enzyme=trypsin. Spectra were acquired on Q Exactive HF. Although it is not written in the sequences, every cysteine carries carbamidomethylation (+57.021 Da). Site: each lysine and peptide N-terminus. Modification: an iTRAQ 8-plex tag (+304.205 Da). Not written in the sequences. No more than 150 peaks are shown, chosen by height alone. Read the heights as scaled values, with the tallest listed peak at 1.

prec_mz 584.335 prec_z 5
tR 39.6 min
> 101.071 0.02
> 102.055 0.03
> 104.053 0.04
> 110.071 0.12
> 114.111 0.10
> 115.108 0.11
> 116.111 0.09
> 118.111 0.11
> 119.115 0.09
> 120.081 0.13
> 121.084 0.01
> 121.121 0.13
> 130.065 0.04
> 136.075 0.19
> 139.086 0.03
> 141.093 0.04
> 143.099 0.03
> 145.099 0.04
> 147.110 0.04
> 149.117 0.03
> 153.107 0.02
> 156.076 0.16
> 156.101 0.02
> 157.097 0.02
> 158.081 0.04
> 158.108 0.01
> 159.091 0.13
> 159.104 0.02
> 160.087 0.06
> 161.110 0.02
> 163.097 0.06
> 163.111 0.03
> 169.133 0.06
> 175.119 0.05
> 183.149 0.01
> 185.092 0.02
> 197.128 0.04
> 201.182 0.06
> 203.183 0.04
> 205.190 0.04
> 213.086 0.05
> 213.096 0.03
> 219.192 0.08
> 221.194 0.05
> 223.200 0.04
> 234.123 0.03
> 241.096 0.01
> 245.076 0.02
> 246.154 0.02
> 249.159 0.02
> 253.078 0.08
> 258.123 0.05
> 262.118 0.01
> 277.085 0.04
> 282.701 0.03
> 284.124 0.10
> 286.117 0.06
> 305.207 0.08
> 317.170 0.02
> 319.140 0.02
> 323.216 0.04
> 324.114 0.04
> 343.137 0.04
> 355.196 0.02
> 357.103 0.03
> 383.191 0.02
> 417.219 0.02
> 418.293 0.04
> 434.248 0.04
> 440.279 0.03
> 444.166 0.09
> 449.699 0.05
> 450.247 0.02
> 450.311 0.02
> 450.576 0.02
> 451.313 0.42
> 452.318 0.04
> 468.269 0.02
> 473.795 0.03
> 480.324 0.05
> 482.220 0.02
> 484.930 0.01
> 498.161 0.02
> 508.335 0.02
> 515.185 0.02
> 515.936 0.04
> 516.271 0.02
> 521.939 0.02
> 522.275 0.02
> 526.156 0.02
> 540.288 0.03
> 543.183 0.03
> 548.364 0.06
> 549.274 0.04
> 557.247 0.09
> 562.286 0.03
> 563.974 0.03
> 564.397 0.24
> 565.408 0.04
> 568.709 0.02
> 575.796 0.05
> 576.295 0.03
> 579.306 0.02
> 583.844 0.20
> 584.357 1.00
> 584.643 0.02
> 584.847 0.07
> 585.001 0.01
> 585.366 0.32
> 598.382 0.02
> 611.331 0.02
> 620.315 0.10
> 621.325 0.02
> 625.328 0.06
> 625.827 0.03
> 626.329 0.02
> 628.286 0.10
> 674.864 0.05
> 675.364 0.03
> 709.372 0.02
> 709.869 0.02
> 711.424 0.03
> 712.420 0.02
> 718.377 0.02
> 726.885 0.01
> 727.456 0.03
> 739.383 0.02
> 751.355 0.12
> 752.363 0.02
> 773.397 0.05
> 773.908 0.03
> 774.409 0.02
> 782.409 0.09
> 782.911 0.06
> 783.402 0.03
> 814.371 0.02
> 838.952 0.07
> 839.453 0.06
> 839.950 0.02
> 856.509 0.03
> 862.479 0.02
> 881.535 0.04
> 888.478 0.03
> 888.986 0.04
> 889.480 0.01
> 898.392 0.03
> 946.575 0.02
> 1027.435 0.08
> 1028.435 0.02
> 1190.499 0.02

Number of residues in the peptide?
Peptide length = 22 residues.

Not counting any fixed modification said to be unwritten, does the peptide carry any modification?
No, there is none to report.

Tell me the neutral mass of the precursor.
Evaluating 5 × (m/z − 1.00728) gives 2916.639 Da.

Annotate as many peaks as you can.
451.313 y1 | 564.397 y2 | 282.701 y2^2+ | 946.575 y6 | 473.795 y6^2+ | 575.796 b8^2+ | 625.328 b9^2+ | 417.219 b9^3+ | 674.864 b10^2+ | 450.247 b10^3+ | 718.377 b11^2+ | 782.409 b12^2+ | 521.939 b12^3+ | 838.952 b13^2+ | 888.478 b14^2+ | 739.383 b4-H2O | 709.372 b11-H2O^2+ | 773.397 b12-H2O^2+ | 383.191 internal-VPDA | 579.306 internal-PVPDAV | 101.071 immonium Q | 110.071 immonium H | 305.207 whole tag | 114.111 tag reporter | 115.108 tag reporter | 116.111 tag reporter | 118.111 tag reporter | 119.115 tag reporter | 121.121 tag reporter | 452.318 y1 isotope | 522.275 b12^3+ isotope | 576.295 b8^2+ isotope | 625.827 b9^2+ isotope | 626.329 b9^2+ 2nd isotope | 675.364 b10^2+ isotope | 709.869 b11-H2O^2+ isotope | 782.911 b12^2+ isotope | 839.453 b13^2+ isotope | 839.950 b13^2+ 2nd isotope | 888.986 b14^2+ isotope | 889.480 b14^2+ 2nd isotope

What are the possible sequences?
VTDHQGHAVVSQLVPVPDAVLK
Conf.: good, 90%
Runners-up: none found
Probable second peptide in the scan: EDAMM(ox)EYLK, 3+, precursor 585.30. Ions: 549.274 b2 | 620.315 b3 | 727.456 y3 | 751.355 b4 | 898.392 b5 | 1027.435 b6 | 1190.499 b7